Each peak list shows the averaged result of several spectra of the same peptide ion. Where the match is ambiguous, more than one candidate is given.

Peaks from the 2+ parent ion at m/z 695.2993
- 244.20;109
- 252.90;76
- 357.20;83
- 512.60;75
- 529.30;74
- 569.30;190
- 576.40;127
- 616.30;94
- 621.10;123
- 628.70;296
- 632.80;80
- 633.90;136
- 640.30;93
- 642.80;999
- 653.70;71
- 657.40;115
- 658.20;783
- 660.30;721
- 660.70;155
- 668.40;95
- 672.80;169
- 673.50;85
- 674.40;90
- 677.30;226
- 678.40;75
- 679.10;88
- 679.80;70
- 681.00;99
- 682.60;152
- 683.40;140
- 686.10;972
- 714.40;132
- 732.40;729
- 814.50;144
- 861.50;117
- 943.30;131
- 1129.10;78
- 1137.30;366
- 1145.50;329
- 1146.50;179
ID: M[+15.9949]ISVEGVEM[+15.9949]EFS (0.99)
Theoretical neutral mass: 1388.5840 Da; Share of listed intensity explained: 42%; Protein: DNA-directed RNA polymerase II subunit RPB11 (rpb11, P87123); Location: 112-123; Species: Schizosaccharomyces pombe; Order not fixed by the main ion series: M1-V4, G6-V7, M9-E10, F11-S12
Peak annotations:
y2 252.90
y4 529.30
y5 658.20
y7 814.50
y8 943.30
b5 576.40
b7 732.40
b8 861.50
b10 1137.30
y5-H2O 640.30
b7-H2O 714.40
prec-H2O^2 686.10

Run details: Sampled organism(s): Schizosaccharomyces pombe. The fragments were produced by CID. Fragment tolerance: 0.5 m/z.